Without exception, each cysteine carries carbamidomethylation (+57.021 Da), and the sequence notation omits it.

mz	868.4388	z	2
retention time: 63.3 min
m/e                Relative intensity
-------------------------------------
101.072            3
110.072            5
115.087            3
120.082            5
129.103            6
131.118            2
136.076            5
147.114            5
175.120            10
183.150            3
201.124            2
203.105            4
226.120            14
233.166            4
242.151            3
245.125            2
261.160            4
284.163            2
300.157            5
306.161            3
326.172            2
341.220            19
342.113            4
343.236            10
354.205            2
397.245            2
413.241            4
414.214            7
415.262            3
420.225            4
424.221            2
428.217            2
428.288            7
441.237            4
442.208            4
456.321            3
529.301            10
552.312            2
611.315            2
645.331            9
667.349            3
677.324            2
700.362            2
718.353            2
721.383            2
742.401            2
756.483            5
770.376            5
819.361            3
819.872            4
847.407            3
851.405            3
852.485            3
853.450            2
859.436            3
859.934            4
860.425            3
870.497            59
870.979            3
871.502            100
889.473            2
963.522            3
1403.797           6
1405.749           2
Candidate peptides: {"FLADRDELVQESASR": "high, 90%"}
Modifications: none; Molecular formula: C73H118N22O27; Intensity explained: 13%; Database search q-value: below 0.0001; Species: Candida albicans; Neutral mass: 1734.863 Da; Order not fixed by the main ion series: F1-L2, A3-D4, R5-D6, L8-V9, Q10-E11, S12-S14
Annotation:
175.120 y1
645.331 y11 2+
120.082 Imm-F
859.934 parent-NH3 2+
233.166 a2
261.160 b2
420.225 y4
859.436 parent-H2O 2+
101.072 Imm-Q
847.407 b7
677.324 y6
718.353 b6
245.125 y2-NH3
889.473 y8

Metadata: Species of origin: Candida albicans. Sample details: material: isolated mitochondria; extract: FASP trypsin digest. Protease: trypsin. Instrument = LTQ Orbitrap Elite; fragmentation = HCD.